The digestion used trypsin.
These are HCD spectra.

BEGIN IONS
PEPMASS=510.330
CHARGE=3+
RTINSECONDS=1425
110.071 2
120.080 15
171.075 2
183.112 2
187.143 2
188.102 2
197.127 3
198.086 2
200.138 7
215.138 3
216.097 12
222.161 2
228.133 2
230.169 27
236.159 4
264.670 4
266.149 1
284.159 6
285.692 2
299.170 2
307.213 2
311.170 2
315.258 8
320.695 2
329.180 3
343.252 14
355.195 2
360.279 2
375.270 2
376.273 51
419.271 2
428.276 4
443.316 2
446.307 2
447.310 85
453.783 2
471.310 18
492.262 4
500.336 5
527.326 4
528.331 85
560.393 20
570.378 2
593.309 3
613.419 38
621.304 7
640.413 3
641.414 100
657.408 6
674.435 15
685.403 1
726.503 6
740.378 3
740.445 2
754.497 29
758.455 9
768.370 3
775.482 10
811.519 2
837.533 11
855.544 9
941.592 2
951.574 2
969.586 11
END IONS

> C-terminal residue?
Lysine, symbol K.

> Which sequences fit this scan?
(+229.16)-IQGLITNLAK(+229.16) (99%)

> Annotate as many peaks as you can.
internal IT-CO: 187.143
internal TN-CO: 188.102
internal IT-H2O: 197.127
internal TN-H2O: 198.086
internal NL-CO: 200.138
internal IT: 215.138
internal TN: 216.097
internal NL: 228.133
tag ion: 230.169
internal QGL: 299.170
internal ITN-H2O: 311.170
a1: 315.258
internal ITN: 329.180
b1: 343.252
y1: 376.273
a2: 443.316
y2: 447.310
b2: 471.310
a3: 500.336
b3: 528.331
y3: 560.393
a4: 613.419
b4: 641.414
y4-NH3: 657.408
y4: 674.435
a5: 726.503
b5: 754.497
y5-NH3: 758.455
y5: 775.482
b6-H2O: 837.533
b6: 855.544
a7: 941.592
b7-H2O: 951.574
b7: 969.586